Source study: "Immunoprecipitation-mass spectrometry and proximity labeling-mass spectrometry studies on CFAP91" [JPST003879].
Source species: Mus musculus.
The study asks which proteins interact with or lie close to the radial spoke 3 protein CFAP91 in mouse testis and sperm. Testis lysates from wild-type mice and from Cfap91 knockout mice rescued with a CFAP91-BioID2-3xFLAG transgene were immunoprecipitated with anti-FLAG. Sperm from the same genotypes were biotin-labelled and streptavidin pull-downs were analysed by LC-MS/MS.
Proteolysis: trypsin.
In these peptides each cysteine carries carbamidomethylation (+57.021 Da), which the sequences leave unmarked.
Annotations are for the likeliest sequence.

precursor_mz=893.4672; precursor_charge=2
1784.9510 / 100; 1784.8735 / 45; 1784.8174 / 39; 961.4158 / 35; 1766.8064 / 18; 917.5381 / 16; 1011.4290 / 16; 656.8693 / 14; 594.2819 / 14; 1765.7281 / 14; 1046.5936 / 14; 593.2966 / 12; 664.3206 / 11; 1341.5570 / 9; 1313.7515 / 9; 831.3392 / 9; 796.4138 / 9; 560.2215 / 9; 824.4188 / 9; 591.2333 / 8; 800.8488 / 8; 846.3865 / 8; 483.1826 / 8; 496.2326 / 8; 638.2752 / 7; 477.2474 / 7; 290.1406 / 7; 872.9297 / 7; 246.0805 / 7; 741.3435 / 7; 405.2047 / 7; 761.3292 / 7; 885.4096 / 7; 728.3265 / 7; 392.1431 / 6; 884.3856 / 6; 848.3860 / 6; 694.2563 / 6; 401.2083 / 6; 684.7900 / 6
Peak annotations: 917.5381 -> y9; 741.3435 -> b7
Best match: DTQEPGIQAGTVTIISR
P(correct): 60%
Neutral mass: 1784.920 Da